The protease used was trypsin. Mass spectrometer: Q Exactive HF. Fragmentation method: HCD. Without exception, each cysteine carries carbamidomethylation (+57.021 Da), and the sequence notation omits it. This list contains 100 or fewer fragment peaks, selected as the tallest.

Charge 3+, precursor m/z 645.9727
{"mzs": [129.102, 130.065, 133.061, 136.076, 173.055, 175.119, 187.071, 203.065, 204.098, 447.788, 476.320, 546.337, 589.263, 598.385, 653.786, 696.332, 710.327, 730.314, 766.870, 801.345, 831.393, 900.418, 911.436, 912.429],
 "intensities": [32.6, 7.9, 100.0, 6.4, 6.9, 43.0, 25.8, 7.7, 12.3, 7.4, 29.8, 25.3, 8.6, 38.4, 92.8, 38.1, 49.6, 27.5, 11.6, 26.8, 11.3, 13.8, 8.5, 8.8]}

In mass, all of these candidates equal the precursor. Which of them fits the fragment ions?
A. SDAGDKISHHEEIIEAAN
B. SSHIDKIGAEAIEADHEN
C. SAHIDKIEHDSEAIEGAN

Candidate A. Counting the matched b and y ions gives 8 for A, 1 for B and 2 for C.

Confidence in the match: very high
Peak assignments: 133.061 y1, 173.055 internal GD, 187.071 y2-NH3, 203.065 b2, 204.098 y2, 589.263 b11^2+, 653.786 b12^2+, 710.327 b13^2+, 766.870 b14^2+, 831.393 b15^2+